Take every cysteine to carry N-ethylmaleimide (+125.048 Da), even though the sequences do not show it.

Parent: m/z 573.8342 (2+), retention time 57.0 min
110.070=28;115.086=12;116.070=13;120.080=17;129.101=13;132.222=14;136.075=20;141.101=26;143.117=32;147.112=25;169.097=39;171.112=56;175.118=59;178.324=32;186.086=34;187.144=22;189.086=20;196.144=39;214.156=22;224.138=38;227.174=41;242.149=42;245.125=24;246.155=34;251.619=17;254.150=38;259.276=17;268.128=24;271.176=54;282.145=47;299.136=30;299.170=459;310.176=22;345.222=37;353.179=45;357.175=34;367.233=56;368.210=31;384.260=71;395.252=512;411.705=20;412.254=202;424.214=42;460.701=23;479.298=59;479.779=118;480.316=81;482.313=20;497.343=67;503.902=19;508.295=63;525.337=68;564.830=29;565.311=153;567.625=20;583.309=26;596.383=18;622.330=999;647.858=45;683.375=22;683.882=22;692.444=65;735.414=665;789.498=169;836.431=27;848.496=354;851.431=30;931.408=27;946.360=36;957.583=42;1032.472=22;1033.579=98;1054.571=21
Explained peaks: y1 +R at 175.118, y2 +A at 246.155, y3 +V at 345.222, y5 +GY at 565.311, y6 +G at 622.330, y7 +L at 735.414, y7(2+) at 368.210, y8 +L at 848.496, y10 +GQ at 1033.579, b2 +LG at 171.112, b3 +Q at 299.170, b4 +L at 412.254, b5 +L at 525.337, b3-NH3 at 282.145, a2 at 143.117, a3 at 271.176, a4 at 384.260, a5 at 497.343, p-H2O(2+) at 564.830, int. GQ at 186.086, int. QL-CO at 214.156, int. LL at 227.174, int. QL at 242.149, immonium Y at 136.075
Peptide call: LGQLLGGYVAR
ID confidence: 99%
Modifications: none
Monoisotopic mass: 1145.6557 Da
Precursor mass error: -1.6 ppm
Explained intensity: 63%
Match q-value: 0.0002
Measured neutral mass: 1145.654 Da
Order taken from the database: G7-Y8

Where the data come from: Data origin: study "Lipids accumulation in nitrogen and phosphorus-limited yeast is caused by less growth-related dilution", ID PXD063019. Species listed for the study: Yarrowia lipolytica and Rhodotorula toruloides. Sample details: strain: IFO0880; material: cells; method: label-free data-dependent acquisition, Orbitrap Fusion Lumos. The proteins underwent trypsin digestion. Fragmentation method: HCD.